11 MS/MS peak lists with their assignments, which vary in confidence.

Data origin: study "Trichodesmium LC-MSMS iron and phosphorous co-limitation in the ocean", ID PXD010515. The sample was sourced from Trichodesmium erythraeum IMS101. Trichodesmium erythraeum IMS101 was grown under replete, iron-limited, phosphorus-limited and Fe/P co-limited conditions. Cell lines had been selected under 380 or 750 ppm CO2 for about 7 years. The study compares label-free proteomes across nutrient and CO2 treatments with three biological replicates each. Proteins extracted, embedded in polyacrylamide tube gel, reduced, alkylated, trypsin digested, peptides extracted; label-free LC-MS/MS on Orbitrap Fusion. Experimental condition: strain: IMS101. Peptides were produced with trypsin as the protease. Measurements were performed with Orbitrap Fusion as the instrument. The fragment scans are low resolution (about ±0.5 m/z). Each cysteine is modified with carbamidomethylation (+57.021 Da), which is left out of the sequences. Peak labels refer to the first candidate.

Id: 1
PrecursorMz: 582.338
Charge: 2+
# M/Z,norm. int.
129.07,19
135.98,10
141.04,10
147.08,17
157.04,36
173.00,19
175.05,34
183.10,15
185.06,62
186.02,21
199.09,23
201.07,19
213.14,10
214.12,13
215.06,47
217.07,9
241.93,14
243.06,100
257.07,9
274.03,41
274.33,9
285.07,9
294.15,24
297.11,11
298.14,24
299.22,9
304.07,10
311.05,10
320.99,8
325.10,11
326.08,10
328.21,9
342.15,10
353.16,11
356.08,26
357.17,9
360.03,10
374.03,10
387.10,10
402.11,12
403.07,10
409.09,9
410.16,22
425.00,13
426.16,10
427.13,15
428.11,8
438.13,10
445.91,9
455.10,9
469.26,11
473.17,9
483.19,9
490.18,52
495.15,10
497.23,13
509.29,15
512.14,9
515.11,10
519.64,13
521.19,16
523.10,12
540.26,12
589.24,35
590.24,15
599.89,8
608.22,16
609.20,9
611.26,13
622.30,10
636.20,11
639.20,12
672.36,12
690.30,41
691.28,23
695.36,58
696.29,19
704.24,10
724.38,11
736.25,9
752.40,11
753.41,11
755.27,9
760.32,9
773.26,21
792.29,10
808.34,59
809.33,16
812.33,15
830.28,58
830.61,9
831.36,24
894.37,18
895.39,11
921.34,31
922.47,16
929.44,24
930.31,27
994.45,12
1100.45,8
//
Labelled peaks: 147.08 is y(1) +K, 294.15 is y(2) +F, 521.19 is y(5) +GGI, 608.22 is y(6) +S, 695.36 is y(7) +S, 808.34 is y(8) +L, 921.34 is y(9) +I, 243.06 is b(2) +LE, 356.08 is b(3) +I, 469.26 is b(4) +L, 129.07 is y(1)-H2O, 215.06 is a(2), 328.21 is a(3), 357.17 is b(3) iso1, 609.20 is y(6) iso1, 696.29 is y(7) iso1, 809.33 is y(8) iso1, 922.47 is y(9) iso1
Interpretation: LEILSSGGIFK
Estimated confidence: 99%
Mods: none
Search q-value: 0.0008
Observed mass: 1162.661 Da
Order taken from the database: L1-E2, G7-I9

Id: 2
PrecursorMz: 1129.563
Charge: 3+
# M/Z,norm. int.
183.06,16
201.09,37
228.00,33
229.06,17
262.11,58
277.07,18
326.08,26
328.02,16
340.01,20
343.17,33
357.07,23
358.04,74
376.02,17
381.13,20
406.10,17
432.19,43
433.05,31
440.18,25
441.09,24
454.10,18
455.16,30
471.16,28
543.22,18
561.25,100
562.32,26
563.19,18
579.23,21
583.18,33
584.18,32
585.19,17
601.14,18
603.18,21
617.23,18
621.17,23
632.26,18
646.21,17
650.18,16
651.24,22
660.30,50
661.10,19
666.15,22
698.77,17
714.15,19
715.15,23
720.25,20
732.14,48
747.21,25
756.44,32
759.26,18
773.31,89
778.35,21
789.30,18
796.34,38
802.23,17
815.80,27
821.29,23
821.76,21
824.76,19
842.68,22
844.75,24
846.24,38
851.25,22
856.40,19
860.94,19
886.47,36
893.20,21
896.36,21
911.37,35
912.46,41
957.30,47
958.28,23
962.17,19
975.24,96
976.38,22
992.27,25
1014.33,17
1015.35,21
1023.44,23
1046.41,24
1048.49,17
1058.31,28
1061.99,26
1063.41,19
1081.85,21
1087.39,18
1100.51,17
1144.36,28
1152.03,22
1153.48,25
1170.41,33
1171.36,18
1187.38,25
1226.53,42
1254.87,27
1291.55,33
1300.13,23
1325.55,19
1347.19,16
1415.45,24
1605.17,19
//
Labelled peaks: 262.11 is y(2) +DK, 432.19 is y(4) +GI, 561.25 is y(5) +E, 660.30 is y(6) +V, 773.31 is y(7) +L, 886.47 is y(8) +L, 1100.51 is y(19)²⁺, 376.02 is b(3) +EVM[Oxidation], 732.14 is b(6) +ENL, 821.29 is b(14)²⁺, 543.22 is y(5)-H2O, 601.14 is b(5)-H2O, 1170.41 is b(10)-NH3, 201.09 is a(2), 1187.38 is b(10) or b(20)²⁺, 562.32 is y(5) iso1, 1171.36 is b(10)-NH3 iso1
Interpretation: EVM[Oxidation]ENLKDPDININIDQVM[Oxidation]EQLLVEGIDK
Estimated confidence: 99%
Mods: oxidation on M3 and oxidation on M19
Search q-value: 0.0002
Observed mass: 3385.667 Da
Order taken from the database: E1-M3, E4-L6, K7-D10, I11-N14, I15-Q21, G26-I27, D28-K29

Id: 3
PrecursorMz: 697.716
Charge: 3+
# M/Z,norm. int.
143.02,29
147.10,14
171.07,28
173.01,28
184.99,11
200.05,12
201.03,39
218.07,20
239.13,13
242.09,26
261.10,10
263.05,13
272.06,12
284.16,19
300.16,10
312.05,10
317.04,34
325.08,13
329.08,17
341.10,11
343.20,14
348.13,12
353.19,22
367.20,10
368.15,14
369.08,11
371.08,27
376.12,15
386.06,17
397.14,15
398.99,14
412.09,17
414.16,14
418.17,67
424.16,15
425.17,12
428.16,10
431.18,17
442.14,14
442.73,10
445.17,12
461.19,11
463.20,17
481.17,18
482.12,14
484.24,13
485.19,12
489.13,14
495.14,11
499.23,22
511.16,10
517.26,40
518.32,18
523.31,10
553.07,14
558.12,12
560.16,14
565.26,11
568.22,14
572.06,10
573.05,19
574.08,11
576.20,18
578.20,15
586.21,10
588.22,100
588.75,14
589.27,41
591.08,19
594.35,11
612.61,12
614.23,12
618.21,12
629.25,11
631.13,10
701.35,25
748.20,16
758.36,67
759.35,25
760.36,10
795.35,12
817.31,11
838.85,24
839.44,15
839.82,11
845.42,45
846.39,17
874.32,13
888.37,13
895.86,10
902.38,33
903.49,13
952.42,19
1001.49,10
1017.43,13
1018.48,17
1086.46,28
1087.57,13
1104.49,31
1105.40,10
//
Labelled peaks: 147.10 is y(1) +K, 218.07 is y(2) +A, 317.04 is y(3) +V, 418.17 is y(4) +T, 517.26 is y(5) +V, 588.22 is y(6) +A, 701.35 is y(7) +L, 758.36 is y(8) +G, 845.42 is y(9) +S, 902.38 is y(10) +G, 1104.49 is y(12) +SD, 171.07 is b(2) +GL, 284.16 is b(3) +I, 412.09 is b(4) +Q, 499.23 is b(5) +S, 874.32 is b(8) +LFD, 200.05 is y(2)-H2O, 201.03 is y(2)-NH3, 481.17 is b(5)-H2O, 143.02 is a(2), 1017.43 is y(11) or y(20)²⁺, 518.32 is y(5) iso1, 846.39 is y(9) iso1, 903.49 is y(10) iso1, 1105.40 is y(12) iso1
Interpretation: GLIQSLFDLSDGSGLAVTVAK
Estimated confidence: 99%
Mods: none
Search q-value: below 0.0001
Observed mass: 2090.126 Da
Order taken from the database: G1-L2, L6-D8, S10-D11

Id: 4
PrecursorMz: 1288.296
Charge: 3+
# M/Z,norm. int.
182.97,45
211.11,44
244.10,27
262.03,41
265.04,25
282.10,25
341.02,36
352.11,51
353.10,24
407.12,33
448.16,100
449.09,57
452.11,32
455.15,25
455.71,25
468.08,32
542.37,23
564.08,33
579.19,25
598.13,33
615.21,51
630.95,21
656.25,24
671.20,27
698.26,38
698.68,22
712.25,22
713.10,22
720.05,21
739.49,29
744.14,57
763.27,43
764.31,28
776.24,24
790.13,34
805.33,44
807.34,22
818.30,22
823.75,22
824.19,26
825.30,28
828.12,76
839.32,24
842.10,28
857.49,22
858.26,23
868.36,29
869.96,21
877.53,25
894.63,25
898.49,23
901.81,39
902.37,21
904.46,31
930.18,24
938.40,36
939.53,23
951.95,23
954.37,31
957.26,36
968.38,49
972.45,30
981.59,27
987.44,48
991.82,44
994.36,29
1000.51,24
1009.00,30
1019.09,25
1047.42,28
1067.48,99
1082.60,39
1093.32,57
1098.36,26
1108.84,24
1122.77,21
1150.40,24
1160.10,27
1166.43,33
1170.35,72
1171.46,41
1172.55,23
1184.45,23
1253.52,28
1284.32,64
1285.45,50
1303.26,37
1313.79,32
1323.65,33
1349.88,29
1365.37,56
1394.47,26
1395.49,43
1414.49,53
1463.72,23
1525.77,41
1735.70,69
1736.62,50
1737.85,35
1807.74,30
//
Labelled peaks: 262.03 is y(2) +SR, 448.16 is y(3) +W, 282.10 is y(4)²⁺ +D, 805.33 is y(6) +EI, 968.38 is y(7) +Y, 542.37 is y(8)²⁺ +D, 1170.35 is y(9) +S, 1525.77 is y(12) +IQN, 763.27 is y(12)²⁺, 1735.70 is y(14) +PL, 868.36 is y(14)²⁺, 1349.88 is y(23)²⁺, 615.21 is b(5), 857.49 is b(7) +IE, 954.37 is b(8) +P, 1067.48 is b(9) +I, 1394.47 is y(11)-H2O, 839.32 is b(7)-H2O, 938.40 is b(17)-H2O²⁺, 244.10 is y(2)-H2O or b(4)²⁺, 1736.62 is y(14) iso1
Interpretation: LEDKEIEPIPQDNSLATYAPLIQNSDYEIDWSR
Estimated confidence: 99%
Mods: none
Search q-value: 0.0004
Observed mass: 3861.866 Da
Order taken from the database: L1-E5, I6-E7, Q11-A19, P20-L21, I22-N24, E28-I29, S32-R33

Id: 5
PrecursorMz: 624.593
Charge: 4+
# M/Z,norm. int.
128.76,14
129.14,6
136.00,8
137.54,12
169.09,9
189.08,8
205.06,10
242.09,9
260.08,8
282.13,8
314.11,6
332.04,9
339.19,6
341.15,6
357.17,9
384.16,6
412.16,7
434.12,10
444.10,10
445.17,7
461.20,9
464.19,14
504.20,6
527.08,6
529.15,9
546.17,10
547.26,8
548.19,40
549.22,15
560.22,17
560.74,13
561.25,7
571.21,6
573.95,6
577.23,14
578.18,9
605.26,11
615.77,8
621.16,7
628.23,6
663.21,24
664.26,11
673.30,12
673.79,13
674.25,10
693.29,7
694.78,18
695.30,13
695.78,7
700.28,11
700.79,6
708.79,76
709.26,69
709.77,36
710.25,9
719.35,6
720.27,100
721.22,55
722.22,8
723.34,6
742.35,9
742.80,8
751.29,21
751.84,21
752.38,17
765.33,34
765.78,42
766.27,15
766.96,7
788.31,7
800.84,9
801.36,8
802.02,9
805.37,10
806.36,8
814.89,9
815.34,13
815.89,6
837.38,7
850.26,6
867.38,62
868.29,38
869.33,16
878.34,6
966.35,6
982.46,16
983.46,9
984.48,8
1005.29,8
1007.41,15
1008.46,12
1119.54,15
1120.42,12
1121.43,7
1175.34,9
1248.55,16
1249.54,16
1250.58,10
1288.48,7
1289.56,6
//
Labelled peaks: 260.08 is y(2) +LK, 461.20 is y(4) +SN, 548.19 is y(5) +S, 663.21 is y(6) +D, 332.04 is y(6)²⁺, 720.27 is y(7) +G, 867.38 is y(8) +F, 434.12 is y(8)²⁺, 966.35 is y(9) +V, 878.34 is y(16)²⁺, 695.30 is y(19)³⁺ +SEI, 242.09 is b(2) +KL, 412.16 is b(4) +GI, 628.23 is b(6) +SE, 982.46 is b(9) +IQL, 1119.54 is b(10) +H, 560.22 is b(10)²⁺, 1248.55 is b(11) +E, 673.79 is b(12)²⁺ +P, 708.79 is b(13)²⁺ +A, 765.78 is b(14)²⁺ +L, 815.34 is b(15)²⁺ +V, 444.10 is y(4)-NH3, 850.26 is y(8)-NH3, 384.16 is a(4), 549.22 is y(5) iso1, 664.26 is y(6) iso1, 721.22 is y(7) iso1, 868.29 is y(8) iso1, 983.46 is b(9) iso1, 1120.42 is b(10) iso1
Interpretation: KLGISEIQLHEPALVFGDSSNLK
Estimated confidence: 99%
Mods: none
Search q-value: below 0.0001
Observed mass: 2494.343 Da
Order taken from the database: K1-L2, G3-I4, S5-E6, Q8-L9, S20-N21, L22-K23

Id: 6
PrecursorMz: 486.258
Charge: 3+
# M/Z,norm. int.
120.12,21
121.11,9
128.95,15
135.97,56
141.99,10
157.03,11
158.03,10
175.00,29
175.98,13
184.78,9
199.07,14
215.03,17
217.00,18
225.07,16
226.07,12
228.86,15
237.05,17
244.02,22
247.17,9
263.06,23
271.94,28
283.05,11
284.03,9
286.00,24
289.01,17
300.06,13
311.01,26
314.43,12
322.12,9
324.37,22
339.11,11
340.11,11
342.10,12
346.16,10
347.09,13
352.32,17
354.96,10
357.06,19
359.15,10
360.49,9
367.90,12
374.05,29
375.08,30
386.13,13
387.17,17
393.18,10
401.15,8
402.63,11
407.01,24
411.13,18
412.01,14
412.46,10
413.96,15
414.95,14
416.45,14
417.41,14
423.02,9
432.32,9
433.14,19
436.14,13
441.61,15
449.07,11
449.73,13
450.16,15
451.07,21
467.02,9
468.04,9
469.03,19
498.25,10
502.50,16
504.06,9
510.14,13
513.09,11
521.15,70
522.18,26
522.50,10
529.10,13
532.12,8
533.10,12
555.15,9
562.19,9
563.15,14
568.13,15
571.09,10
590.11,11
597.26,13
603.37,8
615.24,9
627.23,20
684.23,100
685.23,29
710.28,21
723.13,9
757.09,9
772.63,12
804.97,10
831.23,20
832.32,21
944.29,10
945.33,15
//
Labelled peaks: 175.00 is y(1) +R, 374.05 is y(3) +AQ, 521.15 is y(4) +F, 684.23 is y(5) +Y, 831.23 is y(6) +F, 944.29 is y(7) +L, 513.09 is b(5), 387.17 is b(7)²⁺ +LF, 157.03 is y(1)-H2O, 286.00 is y(2)-NH3, 357.06 is y(3)-NH3 or a(4), 135.97 is imm Y, 522.18 is y(4) iso1, 685.23 is y(5) iso1
Interpretation: IGVDQLFYFAQR
Estimated confidence: 99%
Mods: none
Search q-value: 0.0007
Observed mass: 1455.752 Da
Order taken from the database: I1-Q5, A10-Q11

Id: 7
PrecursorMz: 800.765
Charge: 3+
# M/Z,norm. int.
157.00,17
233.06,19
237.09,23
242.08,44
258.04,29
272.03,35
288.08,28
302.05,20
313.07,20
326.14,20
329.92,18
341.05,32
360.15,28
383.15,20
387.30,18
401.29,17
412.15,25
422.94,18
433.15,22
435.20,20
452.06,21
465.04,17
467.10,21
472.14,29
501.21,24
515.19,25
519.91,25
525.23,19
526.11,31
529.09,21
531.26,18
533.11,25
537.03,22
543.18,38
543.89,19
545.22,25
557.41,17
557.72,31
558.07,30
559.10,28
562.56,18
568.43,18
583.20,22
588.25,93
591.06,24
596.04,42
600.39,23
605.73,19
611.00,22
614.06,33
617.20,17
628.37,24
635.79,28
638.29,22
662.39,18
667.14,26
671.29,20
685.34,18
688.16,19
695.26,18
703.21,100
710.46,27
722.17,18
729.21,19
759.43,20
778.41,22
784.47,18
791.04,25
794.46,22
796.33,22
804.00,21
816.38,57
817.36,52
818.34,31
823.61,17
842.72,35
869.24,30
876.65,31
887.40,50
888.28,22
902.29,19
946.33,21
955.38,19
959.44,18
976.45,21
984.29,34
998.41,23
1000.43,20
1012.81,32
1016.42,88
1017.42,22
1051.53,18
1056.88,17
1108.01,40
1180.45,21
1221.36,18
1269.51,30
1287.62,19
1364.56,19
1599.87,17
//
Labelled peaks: 501.21 is y(4), 588.25 is y(5) +S, 703.21 is y(6) +D, 816.38 is y(7) +L, 887.40 is y(8) +A, 1016.42 is y(9) +E, 1287.62 is y(12) +GTI, 242.08 is b(2) +LQ, 313.07 is b(3) +A, 671.29 is b(6) +WTA, 1000.43 is b(9) +ISE, 272.03 is y(2)-NH3, 583.20 is b(5)-NH3, 157.00 is y(1)-H2O or b(3)²⁺, 888.28 is y(8) iso1, 1017.42 is y(9) iso1
Interpretation: LQAWTAISEIGTIEALDSLVNR
Estimated confidence: 99%
Mods: none
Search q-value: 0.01
Observed mass: 2399.273 Da
Order taken from the database: L1-Q2, W4-A6, I7-E9, G11-I13, L19-R22

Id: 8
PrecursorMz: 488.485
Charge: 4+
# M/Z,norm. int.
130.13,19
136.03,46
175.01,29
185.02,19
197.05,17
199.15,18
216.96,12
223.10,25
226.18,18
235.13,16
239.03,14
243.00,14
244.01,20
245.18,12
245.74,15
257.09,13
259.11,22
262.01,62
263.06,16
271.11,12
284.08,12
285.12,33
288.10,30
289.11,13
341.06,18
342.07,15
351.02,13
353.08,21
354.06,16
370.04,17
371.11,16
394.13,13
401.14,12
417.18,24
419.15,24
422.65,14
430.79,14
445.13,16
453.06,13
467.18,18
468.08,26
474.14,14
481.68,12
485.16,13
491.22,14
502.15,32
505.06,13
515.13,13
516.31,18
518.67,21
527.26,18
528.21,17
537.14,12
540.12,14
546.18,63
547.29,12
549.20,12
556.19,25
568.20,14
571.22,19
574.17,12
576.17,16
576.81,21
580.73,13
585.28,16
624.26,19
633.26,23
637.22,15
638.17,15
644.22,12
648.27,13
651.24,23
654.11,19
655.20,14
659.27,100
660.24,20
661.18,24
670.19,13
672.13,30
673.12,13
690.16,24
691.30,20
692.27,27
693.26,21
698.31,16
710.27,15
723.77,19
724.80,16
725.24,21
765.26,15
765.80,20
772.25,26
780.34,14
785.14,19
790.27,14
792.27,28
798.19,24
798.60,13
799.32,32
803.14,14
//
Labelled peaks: 284.08 is y(2) +HK, 341.06 is y(3) +G, 651.24 is y(5) +YF, 798.19 is y(6) +F, 518.67 is y(8)²⁺ +TH, 576.17 is y(9)²⁺ +D, 698.31 is y(11)²⁺ +ML, 370.04 is b(3) +QLQ, 485.16 is b(4) +D, 556.19 is b(5) +A, 659.27 is a(6), 136.03 is imm Y
Interpretation: QLQDAMLDTHFYFGHK
Estimated confidence: 98%
Mods: none
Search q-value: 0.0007
Observed mass: 1949.911 Da
Order taken from the database: Q1-Q3, M6-L7, T9-H10, Y12-F13, H15-K16

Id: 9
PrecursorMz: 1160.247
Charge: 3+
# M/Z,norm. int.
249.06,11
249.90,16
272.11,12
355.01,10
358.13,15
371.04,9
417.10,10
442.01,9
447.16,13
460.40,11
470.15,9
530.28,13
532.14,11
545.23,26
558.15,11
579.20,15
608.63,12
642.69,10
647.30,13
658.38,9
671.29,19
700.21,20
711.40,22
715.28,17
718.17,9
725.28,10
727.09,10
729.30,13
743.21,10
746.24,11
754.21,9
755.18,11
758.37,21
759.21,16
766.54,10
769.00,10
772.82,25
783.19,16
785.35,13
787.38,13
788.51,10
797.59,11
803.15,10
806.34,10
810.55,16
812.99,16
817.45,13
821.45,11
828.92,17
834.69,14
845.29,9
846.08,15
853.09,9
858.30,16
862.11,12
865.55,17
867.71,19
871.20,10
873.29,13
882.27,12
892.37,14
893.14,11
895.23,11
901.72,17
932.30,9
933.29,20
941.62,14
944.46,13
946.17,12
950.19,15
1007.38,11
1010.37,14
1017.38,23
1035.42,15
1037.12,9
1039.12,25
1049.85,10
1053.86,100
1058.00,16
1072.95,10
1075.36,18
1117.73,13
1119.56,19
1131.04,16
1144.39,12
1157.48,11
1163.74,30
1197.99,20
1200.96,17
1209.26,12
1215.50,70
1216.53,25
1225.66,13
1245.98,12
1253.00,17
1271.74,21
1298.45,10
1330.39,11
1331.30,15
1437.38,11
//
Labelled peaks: 545.23 is y(5), 658.38 is y(6) +L, 729.30 is y(7) +A, 892.37 is y(8) +Y, 1215.50 is y(11) +PPE, 1075.36 is y(19)²⁺, 1216.53 is y(11) iso1
Interpretation: IENGTVYVNDQPLTENYIAEPPEYALPTSIK
Estimated confidence: 60%
Observed mass: 3477.719 Da

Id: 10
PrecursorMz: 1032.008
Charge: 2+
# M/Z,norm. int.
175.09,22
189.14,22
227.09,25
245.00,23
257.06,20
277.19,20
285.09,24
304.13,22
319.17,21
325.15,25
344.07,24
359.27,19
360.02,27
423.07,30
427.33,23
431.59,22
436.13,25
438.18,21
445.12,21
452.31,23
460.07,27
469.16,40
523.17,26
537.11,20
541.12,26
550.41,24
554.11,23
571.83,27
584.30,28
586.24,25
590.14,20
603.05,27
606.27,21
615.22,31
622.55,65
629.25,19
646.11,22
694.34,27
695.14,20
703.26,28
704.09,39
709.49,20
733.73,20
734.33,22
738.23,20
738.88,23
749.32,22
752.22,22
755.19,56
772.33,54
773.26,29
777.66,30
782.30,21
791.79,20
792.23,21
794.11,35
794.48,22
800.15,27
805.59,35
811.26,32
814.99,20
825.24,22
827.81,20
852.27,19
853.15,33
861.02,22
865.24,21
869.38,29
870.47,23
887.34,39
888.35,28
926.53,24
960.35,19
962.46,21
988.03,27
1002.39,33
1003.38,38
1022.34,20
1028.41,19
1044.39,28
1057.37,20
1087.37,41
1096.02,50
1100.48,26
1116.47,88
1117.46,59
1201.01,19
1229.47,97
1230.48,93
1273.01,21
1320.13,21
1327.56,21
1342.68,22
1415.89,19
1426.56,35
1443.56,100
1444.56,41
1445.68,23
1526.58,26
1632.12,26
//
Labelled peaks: 175.09 is y(1) +R, 304.13 is y(2) +E, 772.33 is y(6), 887.34 is y(7) +D, 1002.39 is y(8) +D, 1116.47 is y(9) +N, 1229.47 is y(10) +L, 615.22 is y(10)²⁺, 1342.68 is y(11) +I, 1443.56 is y(12) +T, 189.14 is b(2) +ST, 360.02 is b(4) +GN, 869.38 is y(7)-H2O, 703.26 is b(7)-H2O, 1044.39 is b(10)-NH3, 445.12 is a(5), 773.26 is y(6) iso1, 888.35 is y(7) iso1, 1117.46 is y(9) iso1, 1230.48 is y(10) iso1, 1444.56 is y(12) iso1
Interpretation: STGNLM[Oxidation]TILNDDINQLER
Estimated confidence: 99%
Mods: oxidation on M6
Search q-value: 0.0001
Observed mass: 2062.001 Da
Order taken from the database: S1-T2, G3-N4, L5-M6, I13-L16

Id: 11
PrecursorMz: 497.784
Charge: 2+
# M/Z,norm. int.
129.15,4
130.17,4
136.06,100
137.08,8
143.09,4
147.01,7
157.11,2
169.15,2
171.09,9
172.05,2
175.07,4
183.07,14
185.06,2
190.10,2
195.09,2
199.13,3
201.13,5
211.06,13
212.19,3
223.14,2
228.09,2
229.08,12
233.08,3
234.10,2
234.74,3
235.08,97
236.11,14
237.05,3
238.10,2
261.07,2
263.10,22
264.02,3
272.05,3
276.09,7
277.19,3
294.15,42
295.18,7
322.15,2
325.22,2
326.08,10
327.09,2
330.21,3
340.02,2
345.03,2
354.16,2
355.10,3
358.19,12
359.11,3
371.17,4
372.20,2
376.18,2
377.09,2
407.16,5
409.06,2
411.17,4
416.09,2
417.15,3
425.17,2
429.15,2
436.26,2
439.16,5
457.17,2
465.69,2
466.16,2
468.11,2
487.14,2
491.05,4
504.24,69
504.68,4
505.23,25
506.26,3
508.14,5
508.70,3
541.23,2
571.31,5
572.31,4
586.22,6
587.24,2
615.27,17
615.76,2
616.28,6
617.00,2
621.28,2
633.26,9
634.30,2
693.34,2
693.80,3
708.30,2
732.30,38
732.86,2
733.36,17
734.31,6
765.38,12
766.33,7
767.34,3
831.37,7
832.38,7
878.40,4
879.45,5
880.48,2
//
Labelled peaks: 147.01 is y(1) +K, 294.15 is y(2) +F, 407.16 is y(3) +I, 504.24 is y(4) +P, 633.26 is y(5) +E, 732.30 is y(6) +V, 831.37 is y(7) +V, 263.10 is b(2) +YV, 276.09 is y(2)-H2O, 615.27 is y(5)-H2O, 235.08 is a(2), 634.30 is y(5) iso1
Interpretation: YVVEPIFK
Estimated confidence: 99%
Mods: none
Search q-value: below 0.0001
Observed mass: 993.553 Da
Order taken from the database: none